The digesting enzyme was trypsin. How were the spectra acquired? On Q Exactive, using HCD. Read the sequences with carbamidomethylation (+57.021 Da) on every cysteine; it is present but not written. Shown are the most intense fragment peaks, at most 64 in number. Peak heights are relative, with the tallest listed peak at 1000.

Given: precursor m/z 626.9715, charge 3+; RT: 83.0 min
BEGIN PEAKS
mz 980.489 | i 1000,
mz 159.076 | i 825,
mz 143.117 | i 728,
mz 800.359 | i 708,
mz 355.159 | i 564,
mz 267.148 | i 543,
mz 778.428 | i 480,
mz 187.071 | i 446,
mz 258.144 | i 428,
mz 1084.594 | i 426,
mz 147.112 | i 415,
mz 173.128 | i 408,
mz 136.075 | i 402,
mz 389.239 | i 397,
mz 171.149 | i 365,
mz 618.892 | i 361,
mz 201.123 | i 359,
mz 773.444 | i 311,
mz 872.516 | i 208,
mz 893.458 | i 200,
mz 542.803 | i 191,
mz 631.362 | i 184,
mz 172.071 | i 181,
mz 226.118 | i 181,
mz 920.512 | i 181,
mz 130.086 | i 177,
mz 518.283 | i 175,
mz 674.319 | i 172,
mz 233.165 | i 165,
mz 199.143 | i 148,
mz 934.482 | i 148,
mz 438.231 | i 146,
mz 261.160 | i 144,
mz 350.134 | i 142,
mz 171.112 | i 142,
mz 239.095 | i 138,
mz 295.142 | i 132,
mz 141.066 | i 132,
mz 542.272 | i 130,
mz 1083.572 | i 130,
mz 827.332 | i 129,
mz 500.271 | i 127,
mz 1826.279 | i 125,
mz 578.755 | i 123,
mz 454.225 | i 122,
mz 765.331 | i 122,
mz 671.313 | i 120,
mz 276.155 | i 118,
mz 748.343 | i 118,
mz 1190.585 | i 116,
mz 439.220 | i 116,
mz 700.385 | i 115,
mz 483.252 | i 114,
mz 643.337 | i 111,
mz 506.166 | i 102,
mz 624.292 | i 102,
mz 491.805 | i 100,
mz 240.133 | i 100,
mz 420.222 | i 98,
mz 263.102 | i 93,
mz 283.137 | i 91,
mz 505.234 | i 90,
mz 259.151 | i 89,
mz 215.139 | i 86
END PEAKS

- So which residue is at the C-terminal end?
  K (lysine).

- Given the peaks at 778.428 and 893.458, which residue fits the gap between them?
  The step is 115.030; aspartate (D) has residue mass 115.027 and matches it.

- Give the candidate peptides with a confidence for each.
  1. DAMKPQEVSDFLELEK, probable

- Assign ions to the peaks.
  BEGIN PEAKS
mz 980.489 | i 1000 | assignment y8,
mz 159.076 | i 825 | assignment a2,
mz 143.117 | i 728 | assignment ?,
mz 800.359 | i 708 | assignment b7,
mz 355.159 | i 564 | assignment int. PQE,
mz 267.148 | i 543 | assignment ?,
mz 778.428 | i 480 | assignment y6,
mz 187.071 | i 446 | assignment b2,
mz 258.144 | i 428 | assignment y2-H2O,
mz 1084.594 | i 426 | assignment ?,
mz 147.112 | i 415 | assignment y1,
mz 173.128 | i 408 | assignment ?,
mz 136.075 | i 402 | assignment ?,
mz 389.239 | i 397 | assignment y3,
mz 171.149 | i 365 | assignment ?,
mz 618.892 | i 361 | assignment ?,
mz 201.123 | i 359 | assignment ?,
mz 773.444 | i 311 | assignment ?,
mz 872.516 | i 208 | assignment ?,
mz 893.458 | i 200 | assignment y7,
mz 542.803 | i 191 | assignment ?,
mz 631.362 | i 184 | assignment y5,
mz 172.071 | i 181 | assignment ?,
mz 226.118 | i 181 | assignment ?,
mz 920.512 | i 181 | assignment ?,
mz 130.086 | i 177 | assignment y1-NH3,
mz 518.283 | i 175 | assignment y4,
mz 674.319 | i 172 | assignment ?,
mz 233.165 | i 165 | assignment ?,
mz 199.143 | i 148 | assignment ?,
mz 934.482 | i 148 | assignment ?,
mz 438.231 | i 146 | assignment y7-H2O^2+,
mz 261.160 | i 144 | assignment ?,
mz 350.134 | i 142 | assignment int. SDF,
mz 171.112 | i 142 | assignment ?,
mz 239.095 | i 138 | assignment ?,
mz 295.142 | i 132 | assignment ?,
mz 141.066 | i 132 | assignment ?,
mz 542.272 | i 130 | assignment ?,
mz 1083.572 | i 130 | assignment ?,
mz 827.332 | i 129 | assignment ?,
mz 500.271 | i 127 | assignment y4-H2O,
mz 1826.279 | i 125 | assignment ?,
mz 578.755 | i 123 | assignment ?,
mz 454.225 | i 122 | assignment int. PQEV,
mz 765.331 | i 122 | assignment ?,
mz 671.313 | i 120 | assignment b6,
mz 276.155 | i 118 | assignment y2,
mz 748.343 | i 118 | assignment ?,
mz 1190.585 | i 116 | assignment y10-H2O,
mz 439.220 | i 116 | assignment ?,
mz 700.385 | i 115 | assignment ?,
mz 483.252 | i 114 | assignment int. KPQE,
mz 643.337 | i 111 | assignment ?,
mz 506.166 | i 102 | assignment ?,
mz 624.292 | i 102 | assignment ?,
mz 491.805 | i 100 | assignment ?,
mz 240.133 | i 100 | assignment ?,
mz 420.222 | i 98 | assignment ?,
mz 263.102 | i 93 | assignment ?,
mz 283.137 | i 91 | assignment ?,
mz 505.234 | i 90 | assignment ?,
mz 259.151 | i 89 | assignment ?,
mz 215.139 | i 86 | assignment ?
END PEAKS

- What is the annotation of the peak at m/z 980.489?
  m/z: 980.489 | Ion: y8 | Description: the last 8 residues (SDFLELEK), charge 1+

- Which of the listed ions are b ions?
  b2, b6 and b7.

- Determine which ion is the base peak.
  m/z 980.489 represents y8, namely the last 8 residues (SDFLELEK), charge 1+.

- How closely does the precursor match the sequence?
  Referenced to the computed m/z of 626.9766, the error is -8.2 ppm.